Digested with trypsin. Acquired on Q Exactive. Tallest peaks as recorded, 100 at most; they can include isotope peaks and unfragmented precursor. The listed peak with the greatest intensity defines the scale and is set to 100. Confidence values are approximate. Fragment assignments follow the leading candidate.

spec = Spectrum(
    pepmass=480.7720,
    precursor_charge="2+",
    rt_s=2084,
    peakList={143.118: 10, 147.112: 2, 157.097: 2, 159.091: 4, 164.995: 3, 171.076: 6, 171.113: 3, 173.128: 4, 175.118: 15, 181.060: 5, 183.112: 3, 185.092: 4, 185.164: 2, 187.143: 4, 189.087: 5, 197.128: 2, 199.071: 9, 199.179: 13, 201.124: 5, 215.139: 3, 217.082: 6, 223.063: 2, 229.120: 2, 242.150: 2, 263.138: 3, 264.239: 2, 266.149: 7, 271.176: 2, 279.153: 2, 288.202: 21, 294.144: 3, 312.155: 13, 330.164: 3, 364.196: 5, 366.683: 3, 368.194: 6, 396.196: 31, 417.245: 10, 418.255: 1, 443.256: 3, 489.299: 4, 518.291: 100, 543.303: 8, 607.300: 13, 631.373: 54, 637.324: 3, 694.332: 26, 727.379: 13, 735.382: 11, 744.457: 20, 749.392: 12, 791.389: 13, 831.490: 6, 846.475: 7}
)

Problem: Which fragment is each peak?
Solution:
518.291,y4
631.373,y5
288.202,y2
744.457,y6
175.118,y1
312.155,b3-H2O
417.245,y3
199.071,b2-H2O
217.082,b2
831.490,y7
201.124,int(SL)
189.087,a2
173.128,int(SL-CO)
187.143,int(IT-CO)
215.139,int(IT)
183.112,int(SL-H2O)
330.164,b3
197.128,int(IT-H2O)
271.176,y2-NH3

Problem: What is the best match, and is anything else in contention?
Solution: ESLITELR
Posterior probability: 99%
Alternatives: n/a

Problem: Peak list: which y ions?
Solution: y1, y2, y3, y4, y5, y6 and y7.

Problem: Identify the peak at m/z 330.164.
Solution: The peak at m/z 330.164 is assigned to b3, which represents the first 3 residues (ESL), charge 1+.

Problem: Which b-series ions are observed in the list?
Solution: b2 and b3.

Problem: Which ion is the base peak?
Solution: m/z 518.291 corresponds to y4, i.e. the last 4 residues (TELR), charge 1+.